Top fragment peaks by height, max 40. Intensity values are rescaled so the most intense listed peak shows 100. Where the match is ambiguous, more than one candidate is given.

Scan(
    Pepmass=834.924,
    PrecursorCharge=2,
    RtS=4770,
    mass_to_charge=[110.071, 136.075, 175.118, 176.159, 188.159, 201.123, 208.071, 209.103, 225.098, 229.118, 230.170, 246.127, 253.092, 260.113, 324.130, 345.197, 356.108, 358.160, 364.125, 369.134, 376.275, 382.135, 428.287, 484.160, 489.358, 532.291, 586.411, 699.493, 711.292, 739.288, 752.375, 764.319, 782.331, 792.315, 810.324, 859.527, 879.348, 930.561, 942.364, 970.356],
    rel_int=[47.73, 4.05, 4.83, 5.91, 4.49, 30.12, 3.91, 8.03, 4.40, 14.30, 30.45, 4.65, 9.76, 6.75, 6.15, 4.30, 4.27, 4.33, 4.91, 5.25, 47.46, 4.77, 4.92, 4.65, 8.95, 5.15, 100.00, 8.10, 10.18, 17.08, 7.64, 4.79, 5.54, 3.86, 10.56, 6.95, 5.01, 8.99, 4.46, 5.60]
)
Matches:
  DLEEDHAC[+57.0215]IPIK[+229.1629] (prob. 0.99)
Modifications: carbamidomethylation on C8 and a TMT 6/10/11-plex tag on K12
Share of listed intensity explained: 85%
Backbone bonds with an ion: 8 of 11
Protein's organism: Homo sapiens
Neutral mass: 1667.833 Da
Peaks accounted for: y1 = 376.275, y2 = 489.358, y3 = 586.411, y4 = 699.493, y5 = 859.527, y6 = 930.561, b2 = 229.118, b3 = 358.160, b6 = 739.288, b7 = 810.324, b8 = 970.356, b7-H2O = 792.315, a2 = 201.123, a6 = 711.292, a7 = 782.331, a8 = 942.364, HA internal = 209.103, DH-CO internal = 225.098, DH internal = 253.092, DHA internal = 324.130, EDH-H2O internal = 364.125, HAC[+57.0215] internal = 369.134, EDH internal = 382.135, DHAC[+57.0215] internal = 484.160, Imm-H = 110.071, whole tag = 230.170

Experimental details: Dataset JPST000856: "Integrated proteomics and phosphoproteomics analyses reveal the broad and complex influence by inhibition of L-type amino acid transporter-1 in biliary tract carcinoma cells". The sample under study is from Homo sapiens. Sample conditions: strain: KKU-100; material: biliary tract cancer cells; extract: whole proteome. The proteins were cleaved with trypsin. Instrument used: Q Exactive.